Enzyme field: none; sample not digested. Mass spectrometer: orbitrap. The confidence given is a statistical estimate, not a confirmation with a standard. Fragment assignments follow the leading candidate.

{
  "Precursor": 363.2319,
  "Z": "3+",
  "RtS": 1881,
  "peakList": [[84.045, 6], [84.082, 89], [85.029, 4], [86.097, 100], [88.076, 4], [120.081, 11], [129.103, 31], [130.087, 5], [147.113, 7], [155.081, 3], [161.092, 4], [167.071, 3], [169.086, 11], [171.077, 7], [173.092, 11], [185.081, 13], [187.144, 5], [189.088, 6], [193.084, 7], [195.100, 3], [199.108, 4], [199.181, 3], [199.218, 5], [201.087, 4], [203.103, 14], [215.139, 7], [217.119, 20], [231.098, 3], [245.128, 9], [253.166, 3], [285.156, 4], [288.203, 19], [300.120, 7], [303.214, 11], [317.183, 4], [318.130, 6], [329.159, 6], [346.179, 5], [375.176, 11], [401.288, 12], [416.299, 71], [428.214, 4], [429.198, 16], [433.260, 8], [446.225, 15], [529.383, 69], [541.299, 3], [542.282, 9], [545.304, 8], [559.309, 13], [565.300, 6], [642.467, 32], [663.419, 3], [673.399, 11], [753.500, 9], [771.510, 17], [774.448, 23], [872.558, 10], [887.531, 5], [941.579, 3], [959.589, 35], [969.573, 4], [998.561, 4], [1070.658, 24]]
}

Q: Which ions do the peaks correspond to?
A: 147.113: y1 +K | 303.214: y2 +R | 416.299: y3 +I | 529.383: y4 +L | 642.467: y5 +L | 771.510: y6 +E | 872.558: y7 +T | 959.589: y8 +S | 317.183: b3 +KST | 446.225: b4 +E | 559.309: b5 +L | 941.579: b8 +LIR | 129.103: y1-H2O | 130.087: y1-NH3 | 753.500: y6-H2O | 199.108: b2-NH3 | 428.214: b4-H2O | 429.198: b4-NH3 | 541.299: b5-H2O | 542.282: b5-NH3 | 161.092: internal ST-CO | 171.077: internal ST-H2O | 189.088: internal ST | 203.103: internal TE-CO | 231.098: internal TE | 300.120: internal STE-H2O | 318.130: internal STE | 84.045: imm. E-H2O | 84.082: imm. K-NH3 | 86.097: imm. L/I

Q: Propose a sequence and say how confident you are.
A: KSTELLIRK 99%

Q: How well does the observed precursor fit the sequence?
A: The error is -2.0 ppm relative to the theoretical m/z of 363.2326.